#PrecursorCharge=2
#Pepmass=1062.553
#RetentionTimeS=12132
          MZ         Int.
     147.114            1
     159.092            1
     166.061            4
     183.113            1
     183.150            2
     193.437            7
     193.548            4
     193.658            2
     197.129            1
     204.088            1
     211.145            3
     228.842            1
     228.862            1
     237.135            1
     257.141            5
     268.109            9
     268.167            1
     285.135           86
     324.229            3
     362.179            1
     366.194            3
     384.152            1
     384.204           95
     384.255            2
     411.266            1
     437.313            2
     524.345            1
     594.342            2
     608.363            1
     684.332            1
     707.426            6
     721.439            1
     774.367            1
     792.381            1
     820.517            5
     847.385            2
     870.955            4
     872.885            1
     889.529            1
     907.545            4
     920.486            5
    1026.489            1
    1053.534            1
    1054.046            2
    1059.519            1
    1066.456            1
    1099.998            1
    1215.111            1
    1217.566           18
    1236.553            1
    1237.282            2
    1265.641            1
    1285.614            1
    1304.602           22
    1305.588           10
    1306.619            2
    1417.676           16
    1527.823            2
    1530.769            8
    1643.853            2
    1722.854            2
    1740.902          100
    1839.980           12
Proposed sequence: FHVPLLLSPWSYTTYRGS, probability 0.99
Mods: none | Molecular formula: C102H146N24O26 | Calculated mass: 2123.0840 Da | Protein: 5-hydroxyisourate hydrolase (Urah, Q9CRB3) | Organism: Mus musculus
Identified fragments: 684.332 -> y6, 847.385 -> y7, 1217.566 -> y10, 1304.602 -> y11, 1417.676 -> y12, 1530.769 -> y13, 1643.853 -> y14, 1740.902 -> y15, 870.955 -> y15 2+, 1839.980 -> y16, 920.486 -> y16 2+, 285.135 -> b2, 384.204 -> b3, 594.342 -> b5, 707.426 -> b6, 820.517 -> b7, 907.545 -> b8, 366.194 -> b3-H2O, 889.529 -> b8-H2O, 257.141 -> a2, 1053.534 -> precursor-H2O 2+, 1054.046 -> precursor-NH3 2+, 183.150 -> int. PL-CO, 197.129 -> int. VP, 211.145 -> int. PL, 237.135 -> int. HV, 324.229 -> int. PLL, 437.313 -> int. PLLL, 524.345 -> int. PLLLS, 159.092 -> immonium W

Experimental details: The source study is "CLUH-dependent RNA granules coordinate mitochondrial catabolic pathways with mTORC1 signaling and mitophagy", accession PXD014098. The sample under study is from Mus musculus. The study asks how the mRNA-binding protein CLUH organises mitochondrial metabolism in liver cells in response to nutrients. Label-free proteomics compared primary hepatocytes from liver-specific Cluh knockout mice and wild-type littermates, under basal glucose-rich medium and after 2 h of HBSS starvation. Sample details: material: primary hepatocytes; genotype: liver-specific Cluh knockout. The protein sample was treated with trypsin for digestion. The instrument was Q Exactive, and the fragmentation method was HCD.